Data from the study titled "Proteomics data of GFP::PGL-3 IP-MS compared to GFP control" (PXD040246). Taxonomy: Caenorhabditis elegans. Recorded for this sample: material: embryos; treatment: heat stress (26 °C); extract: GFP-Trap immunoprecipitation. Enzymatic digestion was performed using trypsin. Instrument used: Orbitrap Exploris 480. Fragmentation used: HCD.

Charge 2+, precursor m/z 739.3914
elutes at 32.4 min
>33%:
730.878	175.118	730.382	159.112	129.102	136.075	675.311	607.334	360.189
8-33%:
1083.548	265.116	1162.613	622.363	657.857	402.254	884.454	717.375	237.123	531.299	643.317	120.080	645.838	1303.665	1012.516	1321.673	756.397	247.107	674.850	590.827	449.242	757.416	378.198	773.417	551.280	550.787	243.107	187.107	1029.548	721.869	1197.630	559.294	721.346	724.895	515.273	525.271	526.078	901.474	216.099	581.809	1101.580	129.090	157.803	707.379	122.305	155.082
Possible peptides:
  YTLAQQLEEARR - confident
Theoretical neutral mass: 1476.7685 Da
Mass error: -0.2 ppm
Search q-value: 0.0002
Protein match: Paramyosin (unc-15, P10567)
Residues the ladder does not order: L7-E8, A10-R11
Assignments: {"imm. Y": 136.075, "y(1)": 175.118, "a(2)": 237.123, "b(2)-18": 247.107, "b(2)": 265.116, "b(3)-18": 360.189, "b(3)": 378.198, "y(3)": 402.254, "b(4)": 449.242, "y(8)^2": 515.273, "y(4)": 531.299, "y(9)^2": 550.787, "b(5)-18": 559.294, "y(10)^2": 607.334, "y(5)-17": 643.317, "y(11)^2": 657.857, "prec-18^2": 730.382, "prec-17^2": 730.878, "y(6)-17": 756.397, "y(6)": 773.417, "y(7)-17": 884.454, "y(7)": 901.474, "y(8)-17": 1012.516, "y(8)": 1029.548, "y(9)-17": 1083.548, "b(11)": 1303.665}